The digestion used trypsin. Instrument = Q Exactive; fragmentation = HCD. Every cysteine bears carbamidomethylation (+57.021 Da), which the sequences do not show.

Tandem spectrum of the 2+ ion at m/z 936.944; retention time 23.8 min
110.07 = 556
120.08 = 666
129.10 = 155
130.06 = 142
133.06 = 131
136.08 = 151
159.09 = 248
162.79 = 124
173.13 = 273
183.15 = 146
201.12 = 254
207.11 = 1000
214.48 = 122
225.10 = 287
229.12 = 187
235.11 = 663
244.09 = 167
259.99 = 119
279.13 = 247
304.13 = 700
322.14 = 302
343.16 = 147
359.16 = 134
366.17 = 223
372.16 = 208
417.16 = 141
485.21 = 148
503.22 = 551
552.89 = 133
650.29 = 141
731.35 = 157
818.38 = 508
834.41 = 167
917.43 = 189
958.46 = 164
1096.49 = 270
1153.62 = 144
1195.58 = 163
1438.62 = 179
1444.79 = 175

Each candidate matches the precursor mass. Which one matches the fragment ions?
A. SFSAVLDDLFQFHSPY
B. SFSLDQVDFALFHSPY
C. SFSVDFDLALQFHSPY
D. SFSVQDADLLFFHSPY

Pick B, SFSLDQVDFALFHSPY. The counts of b and y ions that match are 6 for A, 9 for B, 6 for C and 6 for D.

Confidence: confident, 99%
Peaks accounted for: y2 +PY at 279.13 | y3 +S at 366.17 | y4 +H at 503.22 | y5 +F at 650.29 | y7 +AL at 834.41 | y9 +DF at 1096.49 | y10 +V at 1195.58 | b2 +SF at 235.11 | b3 +S at 322.14 | y4-H2O at 485.21 | b3-H2O at 304.13 | a2 at 207.11 | internal SL-CO at 173.13 | internal SL at 201.12 | internal HS at 225.10 | internal LD at 229.12 | internal DQ at 244.09 | internal DQV at 343.16 | internal FHS at 372.16 | imm. H at 110.07 | imm. F at 120.08 | imm. Y at 136.08